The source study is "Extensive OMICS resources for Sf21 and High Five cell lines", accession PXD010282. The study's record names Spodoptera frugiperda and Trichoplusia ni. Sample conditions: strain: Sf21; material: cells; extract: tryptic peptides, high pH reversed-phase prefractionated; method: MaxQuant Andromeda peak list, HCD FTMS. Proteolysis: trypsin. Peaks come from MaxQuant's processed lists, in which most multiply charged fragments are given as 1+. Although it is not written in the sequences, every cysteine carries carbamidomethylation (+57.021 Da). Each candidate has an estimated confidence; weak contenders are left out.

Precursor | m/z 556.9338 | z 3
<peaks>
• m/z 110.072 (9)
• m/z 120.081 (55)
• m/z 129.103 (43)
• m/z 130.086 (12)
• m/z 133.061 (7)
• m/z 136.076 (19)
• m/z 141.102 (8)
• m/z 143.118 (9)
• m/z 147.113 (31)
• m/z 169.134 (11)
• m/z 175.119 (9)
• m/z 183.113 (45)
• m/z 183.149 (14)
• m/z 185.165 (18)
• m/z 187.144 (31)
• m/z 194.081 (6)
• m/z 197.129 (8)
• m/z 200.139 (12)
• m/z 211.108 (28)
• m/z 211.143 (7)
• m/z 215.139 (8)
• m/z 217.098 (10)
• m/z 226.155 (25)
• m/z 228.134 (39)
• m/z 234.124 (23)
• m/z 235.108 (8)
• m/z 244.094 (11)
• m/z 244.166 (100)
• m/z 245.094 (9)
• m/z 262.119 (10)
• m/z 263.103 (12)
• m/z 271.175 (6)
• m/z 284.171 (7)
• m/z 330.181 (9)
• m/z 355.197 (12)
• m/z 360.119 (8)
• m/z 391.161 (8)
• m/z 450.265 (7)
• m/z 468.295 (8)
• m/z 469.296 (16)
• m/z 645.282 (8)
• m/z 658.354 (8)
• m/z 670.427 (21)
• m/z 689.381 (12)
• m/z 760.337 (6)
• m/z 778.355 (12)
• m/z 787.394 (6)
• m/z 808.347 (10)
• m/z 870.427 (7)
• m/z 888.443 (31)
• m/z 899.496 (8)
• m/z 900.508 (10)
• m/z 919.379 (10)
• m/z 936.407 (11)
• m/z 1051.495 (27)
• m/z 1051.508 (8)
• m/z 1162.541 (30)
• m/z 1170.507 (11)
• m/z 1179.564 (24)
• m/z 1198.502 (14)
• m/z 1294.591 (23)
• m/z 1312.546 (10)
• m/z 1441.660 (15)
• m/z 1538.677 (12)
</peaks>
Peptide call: LNFDQYTEREEPK
Assignment confidence: 0.99
Modified residues: none
Error: +0.3 ppm
Share of listed intensity explained: 59%
Cleavages seen: 10 of 12
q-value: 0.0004
Neutral mass: 1667.780 Da
Residues whose order the peaks leave open: R9-E11
Assigned peaks:
- y2, 244.166
- imm F, 120.081
- y1-H2O, 129.103
- b2, 228.134
- y7, 888.443
- y1, 147.113
- y9-NH3, 1162.541
- b2-NH3, 211.108
- y2-H2O, 226.155
- y9, 1179.564
- int(NF-CO), 234.124
- y10, 1294.591
- imm Y, 136.076
- y11, 1441.660
- a2, 200.139
- y12++, 778.355
- y12-NH3, 1538.677
- y1-NH3, 130.086
- y3-H2O, 355.197
- int(FD), 263.103
- int(DQ), 244.094
- int(NF), 262.119
- y5, 658.354
- int(FDQ), 391.161
- int(FD-CO), 235.108
- y8, 1051.508
- y7-H2O, 870.427
- y6, 787.394